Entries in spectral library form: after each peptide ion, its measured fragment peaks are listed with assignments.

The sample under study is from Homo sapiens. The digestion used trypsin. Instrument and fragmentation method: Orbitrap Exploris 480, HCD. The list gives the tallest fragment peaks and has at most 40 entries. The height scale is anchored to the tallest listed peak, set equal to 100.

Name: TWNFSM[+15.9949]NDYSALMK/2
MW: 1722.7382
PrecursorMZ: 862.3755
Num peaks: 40
120.081 55 F immonium
129.066 43
129.102 49 y1-H2O
136.076 42 Y immonium
147.113 26 y1
175.119 24
234.124 17 int(NF-CO)
260.139 100 a2
262.118 14 int(NF)
278.154 27 y2
288.134 92 b2
301.124 8
318.130 10
391.238 8 y3
402.176 18 b3
421.859 7
446.262 12
462.275 12 y4
495.738 7
530.262 8
549.305 10 y5
603.280 7
688.419 7
712.373 13 y6
743.371 7
748.408 8
748.907 9
754.219 7
818.420 9
827.404 12 y7
941.441 15 y8
951.493 7
1024.474 15 y9-CH4SO
1086.495 7
1111.509 28 y10-CH4SO
1175.515 26 y10
1258.582 18 y11-CH4SO
1322.583 14 y11
1372.624 21 y12-CH4SO
1436.619 18 y12
Estimated probability: 99%